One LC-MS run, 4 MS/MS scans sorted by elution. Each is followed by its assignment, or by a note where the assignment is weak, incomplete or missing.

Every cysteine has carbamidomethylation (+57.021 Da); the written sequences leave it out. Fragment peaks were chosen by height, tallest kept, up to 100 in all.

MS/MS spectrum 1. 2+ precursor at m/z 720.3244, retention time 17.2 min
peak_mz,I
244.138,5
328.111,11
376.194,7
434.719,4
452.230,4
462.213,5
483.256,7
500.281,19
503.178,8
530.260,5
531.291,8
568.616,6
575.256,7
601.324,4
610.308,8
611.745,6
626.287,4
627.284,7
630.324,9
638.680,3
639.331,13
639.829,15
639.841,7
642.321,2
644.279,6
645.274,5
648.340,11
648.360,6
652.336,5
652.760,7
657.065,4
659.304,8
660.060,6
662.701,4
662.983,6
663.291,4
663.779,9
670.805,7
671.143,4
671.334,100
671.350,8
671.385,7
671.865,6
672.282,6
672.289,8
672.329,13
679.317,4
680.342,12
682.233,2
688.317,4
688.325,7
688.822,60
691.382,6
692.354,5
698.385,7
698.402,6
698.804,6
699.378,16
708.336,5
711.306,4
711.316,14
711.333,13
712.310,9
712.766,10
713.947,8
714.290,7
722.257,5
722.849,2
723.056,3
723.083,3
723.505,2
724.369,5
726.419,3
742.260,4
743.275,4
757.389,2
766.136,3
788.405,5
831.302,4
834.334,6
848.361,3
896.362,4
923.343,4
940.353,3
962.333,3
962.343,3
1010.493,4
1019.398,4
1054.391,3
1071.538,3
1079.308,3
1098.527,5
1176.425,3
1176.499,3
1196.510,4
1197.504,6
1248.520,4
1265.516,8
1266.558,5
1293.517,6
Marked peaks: b2 = 244.138; y4-NH3 = 483.256; y4 = 500.281; b5 = 575.256; y5 = 601.324; b6-H3PO4 = 644.279; prec-H3PO4++ = 671.334; prec-CH4SO++ = 688.317; y6 = 698.385; prec-H2O++ = 711.316; b6 = 742.260; y7-NH3 = 848.361; b8-NH3 = 923.343; b8 = 940.353; b9-H2O = 1019.398; y10-H3PO4 = 1098.527; y10 = 1196.510; b11-NH3 = 1248.520; b11 = 1265.516
Interpretation: SRPSM(+15.99)S(+79.97)PTPLDR
P(correct): 0.95
Could also be: nothing close

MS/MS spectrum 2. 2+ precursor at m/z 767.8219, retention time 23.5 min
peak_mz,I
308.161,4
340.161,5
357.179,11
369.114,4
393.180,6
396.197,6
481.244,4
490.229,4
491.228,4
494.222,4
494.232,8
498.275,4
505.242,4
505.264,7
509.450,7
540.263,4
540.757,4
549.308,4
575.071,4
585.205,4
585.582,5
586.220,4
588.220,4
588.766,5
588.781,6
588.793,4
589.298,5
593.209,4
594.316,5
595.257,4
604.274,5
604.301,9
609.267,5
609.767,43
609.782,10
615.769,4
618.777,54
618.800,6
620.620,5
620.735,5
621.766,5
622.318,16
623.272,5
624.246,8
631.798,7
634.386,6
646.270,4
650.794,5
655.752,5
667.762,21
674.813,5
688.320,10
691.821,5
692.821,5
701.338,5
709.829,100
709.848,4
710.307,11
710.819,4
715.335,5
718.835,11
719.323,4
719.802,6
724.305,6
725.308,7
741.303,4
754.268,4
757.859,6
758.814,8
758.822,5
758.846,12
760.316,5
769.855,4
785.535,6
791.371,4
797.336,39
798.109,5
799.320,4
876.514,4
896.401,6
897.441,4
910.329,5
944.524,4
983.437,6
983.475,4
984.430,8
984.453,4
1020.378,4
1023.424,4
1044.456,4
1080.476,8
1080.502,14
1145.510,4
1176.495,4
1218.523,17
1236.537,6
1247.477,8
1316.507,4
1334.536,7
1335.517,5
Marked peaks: b4-H3PO4 = 357.179; y3 = 393.180; y4 = 494.232; y10++ = 540.757; y12-H3PO4++ = 618.777; y5 = 623.272; y11++ = 624.246; y12++ = 667.762; y6 = 710.307; prec-H3PO4++ = 718.835; y13++ = 724.305; prec-H2O++ = 758.814; y7 = 797.336; y8 = 896.401; y9 = 983.437; y10 = 1080.476; y12-H3PO4 = 1236.537; y11 = 1247.477; y12-H2O = 1316.507; y12 = 1334.536
Interpretation: SISS(+79.97)PSVSSETMDK
P(correct): 0.98
Could also be: nothing close

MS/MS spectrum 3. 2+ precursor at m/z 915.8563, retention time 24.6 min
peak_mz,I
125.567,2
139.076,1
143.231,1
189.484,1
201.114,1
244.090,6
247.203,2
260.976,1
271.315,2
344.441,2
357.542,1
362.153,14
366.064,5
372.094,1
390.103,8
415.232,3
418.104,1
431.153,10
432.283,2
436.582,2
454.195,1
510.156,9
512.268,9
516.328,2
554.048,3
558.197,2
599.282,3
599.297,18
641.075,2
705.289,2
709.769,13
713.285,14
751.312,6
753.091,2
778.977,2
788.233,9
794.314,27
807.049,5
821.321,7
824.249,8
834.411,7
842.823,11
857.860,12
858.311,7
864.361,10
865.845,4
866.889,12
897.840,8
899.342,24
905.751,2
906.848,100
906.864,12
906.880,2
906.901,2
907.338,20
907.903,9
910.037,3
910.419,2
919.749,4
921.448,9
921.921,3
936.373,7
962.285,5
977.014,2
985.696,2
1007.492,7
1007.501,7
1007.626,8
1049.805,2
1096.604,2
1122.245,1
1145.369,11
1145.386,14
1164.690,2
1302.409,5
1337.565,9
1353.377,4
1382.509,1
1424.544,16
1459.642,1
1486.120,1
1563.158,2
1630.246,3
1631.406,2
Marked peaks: no ion series assigned
Interpretation: not identified

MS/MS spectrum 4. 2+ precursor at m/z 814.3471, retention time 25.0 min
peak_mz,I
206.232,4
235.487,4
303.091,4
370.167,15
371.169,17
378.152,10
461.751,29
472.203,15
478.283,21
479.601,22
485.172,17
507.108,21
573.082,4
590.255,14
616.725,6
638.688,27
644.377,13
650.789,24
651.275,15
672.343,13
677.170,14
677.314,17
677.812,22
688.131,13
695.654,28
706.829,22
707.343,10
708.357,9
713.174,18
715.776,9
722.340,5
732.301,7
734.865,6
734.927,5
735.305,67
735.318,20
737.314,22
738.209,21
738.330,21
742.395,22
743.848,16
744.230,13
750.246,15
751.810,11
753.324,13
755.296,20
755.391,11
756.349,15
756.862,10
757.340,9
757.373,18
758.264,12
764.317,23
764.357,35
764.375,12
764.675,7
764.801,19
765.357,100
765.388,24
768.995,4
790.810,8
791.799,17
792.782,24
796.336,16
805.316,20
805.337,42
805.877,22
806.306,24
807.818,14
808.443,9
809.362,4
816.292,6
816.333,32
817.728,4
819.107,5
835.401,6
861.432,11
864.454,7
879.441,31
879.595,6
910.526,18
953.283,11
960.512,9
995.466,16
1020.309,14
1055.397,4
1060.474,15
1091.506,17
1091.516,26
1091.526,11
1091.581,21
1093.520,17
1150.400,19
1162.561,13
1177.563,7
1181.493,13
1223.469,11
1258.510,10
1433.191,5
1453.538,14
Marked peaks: b4 = 370.167; y4 = 478.283; b7-H3PO4 = 651.275; y6 = 707.343; y13++ = 735.305; y14-NH3++ = 755.296; prec-H3PO4++ = 765.357; prec-H2O++ = 805.337; y8-H2O = 861.432; y8 = 879.441; y10 = 1091.516; b11 = 1150.400; y11 = 1258.510; b14 = 1453.538
Interpretation: TGPNS(+79.97)PDTANDGFVR
P(correct): 0.98
Could also be: nothing close

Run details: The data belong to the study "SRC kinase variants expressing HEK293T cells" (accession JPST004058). The specimen is from Homo sapiens. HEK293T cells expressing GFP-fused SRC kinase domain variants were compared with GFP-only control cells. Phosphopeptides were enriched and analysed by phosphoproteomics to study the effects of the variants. Conditions of this sample: strain: HEK293T; material: cell lysate; extract: TiO2 phosphopeptide enrichment. Proteins were cut into peptides with trypsin.